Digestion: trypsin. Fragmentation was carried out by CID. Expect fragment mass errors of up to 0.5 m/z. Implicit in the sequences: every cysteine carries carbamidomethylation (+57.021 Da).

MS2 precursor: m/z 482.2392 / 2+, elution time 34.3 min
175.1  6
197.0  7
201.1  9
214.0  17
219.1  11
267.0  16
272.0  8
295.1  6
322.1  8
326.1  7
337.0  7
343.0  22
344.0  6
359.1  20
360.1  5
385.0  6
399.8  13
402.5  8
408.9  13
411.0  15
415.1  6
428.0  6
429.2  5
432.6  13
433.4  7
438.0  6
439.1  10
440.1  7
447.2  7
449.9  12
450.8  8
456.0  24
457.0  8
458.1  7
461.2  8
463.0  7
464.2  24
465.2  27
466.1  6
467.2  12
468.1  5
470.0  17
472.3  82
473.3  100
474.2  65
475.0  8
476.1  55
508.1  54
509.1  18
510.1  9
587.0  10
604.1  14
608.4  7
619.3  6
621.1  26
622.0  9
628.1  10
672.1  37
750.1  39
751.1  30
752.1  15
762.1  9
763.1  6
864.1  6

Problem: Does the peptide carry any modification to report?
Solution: Yes. Reportable: oxidation on M6.

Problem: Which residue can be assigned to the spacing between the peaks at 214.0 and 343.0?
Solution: The gap is 129.0, which matches glutamate (E), residue mass 129.0.

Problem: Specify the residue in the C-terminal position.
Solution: Arginine, written R.

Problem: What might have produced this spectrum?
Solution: VNEIWM[+15.9949]R
Confidence: 99%
Alternatives: n/a

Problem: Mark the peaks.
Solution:
175.1,y1
197.0,b2-NH3
214.0,b2
322.1,y2
326.1,b3-NH3
343.0,b3
432.6,y6 2+
438.0,b4-H2O
439.1,b4-NH3
456.0,b4
457.0,b4 M+1
473.3,parent-H2O 2+
508.1,y3
509.1,y3 M+1
604.1,y4-NH3
621.1,y4
622.0,y4 M+1
750.1,y5
864.1,y6

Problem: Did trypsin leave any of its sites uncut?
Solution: The peptide contains none.

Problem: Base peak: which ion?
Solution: Assignment for m/z 473.3: parent-H2O 2+, i.e. the whole peptide after loss of water.

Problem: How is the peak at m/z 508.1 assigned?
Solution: The ion y3 accounts for m/z 508.1: the last 3 residues (WMR), charge 1+.

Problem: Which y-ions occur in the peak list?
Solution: y1, y2, y3, y4, y5 and y6.